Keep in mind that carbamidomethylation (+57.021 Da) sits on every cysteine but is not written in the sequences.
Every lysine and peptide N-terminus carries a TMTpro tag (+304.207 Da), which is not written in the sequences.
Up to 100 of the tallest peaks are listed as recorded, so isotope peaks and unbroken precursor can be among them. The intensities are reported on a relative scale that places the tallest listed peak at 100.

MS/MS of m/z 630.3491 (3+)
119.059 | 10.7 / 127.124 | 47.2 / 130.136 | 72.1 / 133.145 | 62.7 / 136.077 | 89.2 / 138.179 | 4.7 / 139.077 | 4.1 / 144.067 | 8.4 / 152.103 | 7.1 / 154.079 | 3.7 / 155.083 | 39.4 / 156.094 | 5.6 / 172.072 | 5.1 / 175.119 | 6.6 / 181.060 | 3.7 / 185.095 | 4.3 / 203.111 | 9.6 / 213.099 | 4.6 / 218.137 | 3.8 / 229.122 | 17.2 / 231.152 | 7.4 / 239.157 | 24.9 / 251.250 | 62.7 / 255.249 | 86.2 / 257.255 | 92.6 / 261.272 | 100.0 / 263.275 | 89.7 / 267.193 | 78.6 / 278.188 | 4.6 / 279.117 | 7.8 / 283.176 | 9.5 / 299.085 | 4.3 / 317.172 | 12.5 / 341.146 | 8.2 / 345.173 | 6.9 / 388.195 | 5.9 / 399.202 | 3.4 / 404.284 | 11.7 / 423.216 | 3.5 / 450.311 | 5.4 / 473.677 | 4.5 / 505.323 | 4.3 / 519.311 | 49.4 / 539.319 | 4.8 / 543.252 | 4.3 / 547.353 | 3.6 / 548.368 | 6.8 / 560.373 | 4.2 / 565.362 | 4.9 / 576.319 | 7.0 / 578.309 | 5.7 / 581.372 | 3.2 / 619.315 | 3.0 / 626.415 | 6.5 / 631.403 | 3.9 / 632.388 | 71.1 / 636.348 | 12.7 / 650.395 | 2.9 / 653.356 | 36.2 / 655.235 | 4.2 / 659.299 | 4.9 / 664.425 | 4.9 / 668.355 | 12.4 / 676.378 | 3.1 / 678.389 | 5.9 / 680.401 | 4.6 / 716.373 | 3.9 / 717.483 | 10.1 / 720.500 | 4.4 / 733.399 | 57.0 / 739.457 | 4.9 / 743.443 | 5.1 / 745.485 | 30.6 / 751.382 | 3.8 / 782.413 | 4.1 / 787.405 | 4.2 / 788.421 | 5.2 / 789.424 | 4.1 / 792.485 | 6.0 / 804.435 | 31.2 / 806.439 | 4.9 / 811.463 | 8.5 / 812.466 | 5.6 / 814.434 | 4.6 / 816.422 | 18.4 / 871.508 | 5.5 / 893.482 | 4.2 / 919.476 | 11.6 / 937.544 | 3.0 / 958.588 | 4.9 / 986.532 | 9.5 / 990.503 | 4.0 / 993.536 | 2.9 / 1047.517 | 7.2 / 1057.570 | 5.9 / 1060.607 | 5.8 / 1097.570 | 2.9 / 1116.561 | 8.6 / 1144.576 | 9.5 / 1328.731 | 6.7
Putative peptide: VDLLPQDAPGYLQR - 99%
Modifications: only the fixed ones; Calculated mass: 1888.0379 Da; Matched intensity: 36%; Backbone bonds with an ion: 9 of 13; Observed mass: 1888.025 Da
Fragment annotation: 175.119 y1, 636.348 y5, 733.399 y6, 804.435 y7, 1047.517 y9, 1144.576 y10, 404.284 b1, 519.311 b2, 632.388 b3, 745.485 b4, 619.315 y5-NH3, 716.373 y6-NH3, 787.405 y7-NH3, 717.483 a4, 341.146 internal PQD, 136.077 Y immonium, 127.124 reporter, 130.136 reporter, 133.145 reporter

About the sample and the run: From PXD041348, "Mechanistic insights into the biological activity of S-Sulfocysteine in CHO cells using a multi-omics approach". Sample origin: Cricetulus griseus. Recorded for this sample: run type: fraction series; strain: CHO-K1 GS; material: cells; extract: tryptic peptides, high pH reversed-phase fraction; fraction: fraction 2. The proteins underwent trypsin digestion. Mass spectrometer: timsTOF Pro.